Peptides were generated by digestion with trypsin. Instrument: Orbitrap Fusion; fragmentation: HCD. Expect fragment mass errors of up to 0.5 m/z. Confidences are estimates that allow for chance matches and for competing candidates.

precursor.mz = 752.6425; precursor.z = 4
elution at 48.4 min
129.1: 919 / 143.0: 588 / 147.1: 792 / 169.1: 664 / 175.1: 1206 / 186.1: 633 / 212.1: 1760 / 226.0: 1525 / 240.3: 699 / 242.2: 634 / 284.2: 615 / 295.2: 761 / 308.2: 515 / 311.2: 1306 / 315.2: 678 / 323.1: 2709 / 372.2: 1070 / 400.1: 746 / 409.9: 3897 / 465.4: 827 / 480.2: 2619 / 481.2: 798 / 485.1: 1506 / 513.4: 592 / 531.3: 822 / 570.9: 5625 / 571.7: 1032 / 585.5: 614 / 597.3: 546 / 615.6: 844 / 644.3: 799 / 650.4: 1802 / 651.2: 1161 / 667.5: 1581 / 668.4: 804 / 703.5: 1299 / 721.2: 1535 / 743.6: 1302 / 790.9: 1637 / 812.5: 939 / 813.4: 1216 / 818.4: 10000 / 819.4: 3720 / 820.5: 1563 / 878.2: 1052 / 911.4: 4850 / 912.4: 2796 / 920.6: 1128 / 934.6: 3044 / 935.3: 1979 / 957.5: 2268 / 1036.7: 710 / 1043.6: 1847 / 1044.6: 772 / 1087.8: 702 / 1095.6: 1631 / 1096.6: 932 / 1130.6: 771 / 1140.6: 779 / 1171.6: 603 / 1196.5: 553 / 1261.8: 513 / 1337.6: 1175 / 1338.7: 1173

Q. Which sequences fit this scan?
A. KGEPAEAEVPSEIKDSSLPPQPAGIPAHR
Confidence: firm

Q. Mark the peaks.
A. 169.1: b2-NH3, 175.1: y1, 186.1: b2, 242.2: b5++, 295.2: y2-NH3, 315.2: b3, 409.9: y8++, 480.2: y4, 481.2: y4 iso1, 570.9: y11++, 650.4: y6, 667.5: y19+++, 790.9: b15++, 812.5: b8, 818.4: y8, 819.4: y8 iso1, 878.2: b17++, 911.4: b9, 912.4: b9 iso1, 934.6: b18++, 957.5: y18++, 1043.6: y10, 1044.6: y10 iso1, 1095.6: b11 or b21++, 1140.6: y11, 1337.6: b13, 1338.7: b13 iso1

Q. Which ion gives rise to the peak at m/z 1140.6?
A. The peak at m/z 1140.6 comes from y11, that is, the last 11 residues (PPQPAGIPAHR), charge 1+.